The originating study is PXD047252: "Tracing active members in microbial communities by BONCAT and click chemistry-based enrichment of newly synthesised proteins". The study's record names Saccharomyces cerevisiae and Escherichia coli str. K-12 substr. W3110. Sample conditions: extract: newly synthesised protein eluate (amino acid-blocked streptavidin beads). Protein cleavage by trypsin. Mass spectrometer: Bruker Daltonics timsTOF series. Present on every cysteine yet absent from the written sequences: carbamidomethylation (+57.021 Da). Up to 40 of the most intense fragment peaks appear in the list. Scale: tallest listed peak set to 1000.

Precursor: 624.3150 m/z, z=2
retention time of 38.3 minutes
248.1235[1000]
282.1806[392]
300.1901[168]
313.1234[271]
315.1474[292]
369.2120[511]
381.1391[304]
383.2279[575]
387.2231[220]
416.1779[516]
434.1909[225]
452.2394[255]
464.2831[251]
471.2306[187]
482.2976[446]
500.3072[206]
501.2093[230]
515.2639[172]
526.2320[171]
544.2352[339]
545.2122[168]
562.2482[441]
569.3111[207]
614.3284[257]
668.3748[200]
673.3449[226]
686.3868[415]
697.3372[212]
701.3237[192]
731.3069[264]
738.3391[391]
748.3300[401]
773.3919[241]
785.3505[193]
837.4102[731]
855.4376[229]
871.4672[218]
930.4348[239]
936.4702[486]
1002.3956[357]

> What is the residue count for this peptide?
Peptide length = 11 residues.

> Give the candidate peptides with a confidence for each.
* VTVSLWQGETQ: 0.99

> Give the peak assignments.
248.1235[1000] [y2]
282.1806[392] [b3-H2O]
300.1901[168] [b3]
313.1234[271] [?]
315.1474[292] [int WQ]
369.2120[511] [b4-H2O]
381.1391[304] [?]
383.2279[575] [?]
387.2231[220] [b4]
416.1779[516] [y4-H2O]
434.1909[225] [y4]
452.2394[255] [?]
464.2831[251] [?]
471.2306[187] [?]
482.2976[446] [b5-H2O]
500.3072[206] [b5]
501.2093[230] [int WQGE]
515.2639[172] [int SLWQ]
526.2320[171] [?]
544.2352[339] [y5-H2O]
545.2122[168] [y5-NH3]
562.2482[441] [y5]
569.3111[207] [?]
614.3284[257] [?]
668.3748[200] [b6-H2O]
673.3449[226] [?]
686.3868[415] [b6]
697.3372[212] [?]
701.3237[192] [?]
731.3069[264] [y6-NH3]
738.3391[391] [?]
748.3300[401] [y6]
773.3919[241] [?]
785.3505[193] [?]
837.4102[731] [?]
855.4376[229] [?]
871.4672[218] [b8]
930.4348[239] [y8-H2O]
936.4702[486] [?]
1002.3956[357] [?]

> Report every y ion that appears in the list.
y2, y4, y5 and y6.